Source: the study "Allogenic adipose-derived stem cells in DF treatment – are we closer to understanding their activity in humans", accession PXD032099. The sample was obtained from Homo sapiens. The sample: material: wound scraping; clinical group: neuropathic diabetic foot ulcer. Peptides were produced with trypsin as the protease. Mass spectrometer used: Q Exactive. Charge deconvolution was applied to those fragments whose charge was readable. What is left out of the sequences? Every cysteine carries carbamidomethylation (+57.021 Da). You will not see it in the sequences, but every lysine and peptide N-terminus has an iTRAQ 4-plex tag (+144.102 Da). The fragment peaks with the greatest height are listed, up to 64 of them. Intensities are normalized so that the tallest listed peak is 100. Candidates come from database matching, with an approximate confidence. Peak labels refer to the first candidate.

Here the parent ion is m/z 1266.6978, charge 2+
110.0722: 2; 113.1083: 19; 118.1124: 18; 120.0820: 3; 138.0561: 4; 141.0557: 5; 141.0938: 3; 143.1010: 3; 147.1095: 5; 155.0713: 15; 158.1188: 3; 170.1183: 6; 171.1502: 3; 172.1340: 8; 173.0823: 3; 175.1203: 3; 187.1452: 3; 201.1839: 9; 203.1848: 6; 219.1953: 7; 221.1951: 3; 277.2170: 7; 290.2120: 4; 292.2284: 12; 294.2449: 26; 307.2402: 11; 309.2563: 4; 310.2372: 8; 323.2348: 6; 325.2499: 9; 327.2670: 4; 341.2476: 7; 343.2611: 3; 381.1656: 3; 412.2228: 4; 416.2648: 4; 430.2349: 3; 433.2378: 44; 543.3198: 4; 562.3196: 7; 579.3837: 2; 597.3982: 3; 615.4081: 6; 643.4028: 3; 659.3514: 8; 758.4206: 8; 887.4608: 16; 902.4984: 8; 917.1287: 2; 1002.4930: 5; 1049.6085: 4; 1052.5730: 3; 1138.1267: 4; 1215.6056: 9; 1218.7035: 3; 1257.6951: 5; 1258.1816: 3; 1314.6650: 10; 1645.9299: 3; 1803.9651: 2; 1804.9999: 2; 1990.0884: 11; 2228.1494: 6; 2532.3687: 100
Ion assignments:
mz,ion
659.3514,b6
1257.6951,prec-NH3²⁺
175.1203,y1
Best hit: DLSAAGIGLLAAATQSLSM(ox)PASLGR at M+1, probability 0.50; or TMTANKNSSITHGAGGTKAPR, probability 0.15; or DLSAAGIGLLAAATQSLSMP(ox)ASLGR at M+1, probability 0.05
Neutral mass: 2531.381 Da (M+1 peak)